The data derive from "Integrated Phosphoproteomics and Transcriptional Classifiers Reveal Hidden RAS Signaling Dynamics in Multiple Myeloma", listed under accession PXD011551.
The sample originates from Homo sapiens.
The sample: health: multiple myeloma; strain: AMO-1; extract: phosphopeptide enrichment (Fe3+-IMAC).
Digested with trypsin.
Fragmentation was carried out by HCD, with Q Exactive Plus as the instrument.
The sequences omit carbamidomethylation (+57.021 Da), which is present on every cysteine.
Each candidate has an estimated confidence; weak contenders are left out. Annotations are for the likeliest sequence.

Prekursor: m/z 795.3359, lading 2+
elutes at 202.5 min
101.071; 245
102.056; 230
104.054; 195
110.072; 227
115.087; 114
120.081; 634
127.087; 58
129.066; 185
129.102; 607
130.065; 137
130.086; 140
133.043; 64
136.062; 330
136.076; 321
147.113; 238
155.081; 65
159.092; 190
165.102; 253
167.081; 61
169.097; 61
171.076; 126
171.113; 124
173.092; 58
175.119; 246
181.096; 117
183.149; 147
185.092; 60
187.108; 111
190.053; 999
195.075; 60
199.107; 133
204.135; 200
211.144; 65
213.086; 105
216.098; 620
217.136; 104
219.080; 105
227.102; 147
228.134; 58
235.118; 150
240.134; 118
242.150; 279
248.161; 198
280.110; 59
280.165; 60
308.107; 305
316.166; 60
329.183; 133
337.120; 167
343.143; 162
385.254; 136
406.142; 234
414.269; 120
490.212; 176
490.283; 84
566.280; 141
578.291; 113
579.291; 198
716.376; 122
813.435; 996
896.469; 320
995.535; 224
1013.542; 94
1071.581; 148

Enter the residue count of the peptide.
Length: 12 residues.

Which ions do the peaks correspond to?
{"147.113": "y1", "248.161": "y2", "490.283": "y4", "716.376": "y6", "813.435": "y7", "190.053": "b1", "337.120": "b2", "129.102": "y1-18", "130.086": "y1-17", "896.469": "y8-98", "995.535": "y9-98", "578.291": "y10-98^2", "566.280": "int(PPELE)", "102.056": "E immonium", "104.054": "M immonium", "120.081": "F immonium", "133.043": "C(cam) immonium"}

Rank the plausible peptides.
* (ac)-M(ox)FCVT(ph)PPELETK | very strong